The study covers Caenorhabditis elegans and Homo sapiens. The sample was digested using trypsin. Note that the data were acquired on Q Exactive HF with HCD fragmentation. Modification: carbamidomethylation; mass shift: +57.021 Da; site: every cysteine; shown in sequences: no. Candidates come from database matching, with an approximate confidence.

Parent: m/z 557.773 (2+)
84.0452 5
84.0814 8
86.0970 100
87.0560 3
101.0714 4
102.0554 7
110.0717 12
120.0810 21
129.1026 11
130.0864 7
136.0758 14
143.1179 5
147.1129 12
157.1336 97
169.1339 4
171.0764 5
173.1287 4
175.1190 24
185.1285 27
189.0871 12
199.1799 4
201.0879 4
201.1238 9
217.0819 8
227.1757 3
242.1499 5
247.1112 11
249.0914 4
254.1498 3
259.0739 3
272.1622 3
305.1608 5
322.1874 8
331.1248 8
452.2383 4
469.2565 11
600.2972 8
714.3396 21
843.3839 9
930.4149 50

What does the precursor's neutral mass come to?
Neutral mass = 2 × (m/z − 1.00728) = 1113.531 Da.

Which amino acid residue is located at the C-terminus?
R, that is, arginine.

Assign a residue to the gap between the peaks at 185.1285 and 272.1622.
Observed 87.0337, residue mass 87.0320, matched to serine (S).

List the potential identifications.
ALSENMFFR (99%)

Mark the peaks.
  84.0452 immonium E-18
  86.0970 immonium L/I
  87.0560 immonium N
  102.0554 immonium E
  120.0810 immonium F
  157.1336 a2
  173.1287 int(LS-28)
  175.1190 y1
  185.1285 b2
  189.0871 int(SE-28)
  201.1238 int(LS)
  217.0819 int(SE)
  254.1498 b3-18
  272.1622 b3
  305.1608 y2-17
  322.1874 y2
  331.1248 int(SEN)
  469.2565 y3
  600.2972 y4
  714.3396 y5
  843.3839 y6
  930.4149 y7

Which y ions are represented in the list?
y1, y2, y3, y4, y5, y6 and y7.